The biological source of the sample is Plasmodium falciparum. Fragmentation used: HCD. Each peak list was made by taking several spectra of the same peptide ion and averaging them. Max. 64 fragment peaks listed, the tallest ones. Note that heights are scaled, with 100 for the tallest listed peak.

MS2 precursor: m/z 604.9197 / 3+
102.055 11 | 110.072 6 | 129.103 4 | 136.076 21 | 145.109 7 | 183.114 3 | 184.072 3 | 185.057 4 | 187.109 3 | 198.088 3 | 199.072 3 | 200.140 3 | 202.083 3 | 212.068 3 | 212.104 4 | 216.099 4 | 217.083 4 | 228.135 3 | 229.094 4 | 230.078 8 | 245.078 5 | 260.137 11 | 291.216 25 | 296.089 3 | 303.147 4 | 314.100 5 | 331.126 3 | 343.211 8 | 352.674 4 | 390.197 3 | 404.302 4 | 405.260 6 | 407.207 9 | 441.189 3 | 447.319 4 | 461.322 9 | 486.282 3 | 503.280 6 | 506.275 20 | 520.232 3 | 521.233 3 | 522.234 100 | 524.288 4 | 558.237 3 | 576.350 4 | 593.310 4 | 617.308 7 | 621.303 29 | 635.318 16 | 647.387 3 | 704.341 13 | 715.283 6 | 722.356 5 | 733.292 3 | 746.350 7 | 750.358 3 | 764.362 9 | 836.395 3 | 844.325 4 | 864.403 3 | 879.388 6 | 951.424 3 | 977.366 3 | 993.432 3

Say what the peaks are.
522.234 b3+; 621.303 b4+; 136.076 imm. Y; 506.275 y4-H3PO4+; 635.318 y5-H3PO4+; 704.341 b5-H2O+; 260.137 b1+; 102.055 imm. E; 407.207 b2+; 764.362 y6-H3PO4+; 230.078 internal-ND; 343.211 y3-H3PO4+; 145.109 cleaved tag; 715.283 y5-H2O+; 879.388 y7-H3PO4+; 245.078 internal-DE; 722.356 b5+; 593.310 a4+; 216.099 internal-TN; 217.083 internal-DE-CO; 844.325 y6-H2O+; 993.432 y8-H3PO4+; 198.088 internal-TN-H2O; 951.424 b7+; 733.292 y5+; 441.189 y3+; 331.126 internal-TND; 187.109 y2-H3PO4+; 202.083 internal-ND-CO; 977.366 y7+; 836.395 b6+

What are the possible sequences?
[+144.1021]-DFDVTNDEEYRS[+79.9663]V
Reliability: confident

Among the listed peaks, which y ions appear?
y3, y5 and y7.

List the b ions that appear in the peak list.
b1, b2, b3, b4, b5, b6 and b7.

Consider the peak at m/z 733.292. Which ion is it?
m/z 733.292 corresponds to y5+, i.e. the last 5 residues (EYRSV), charge 1+.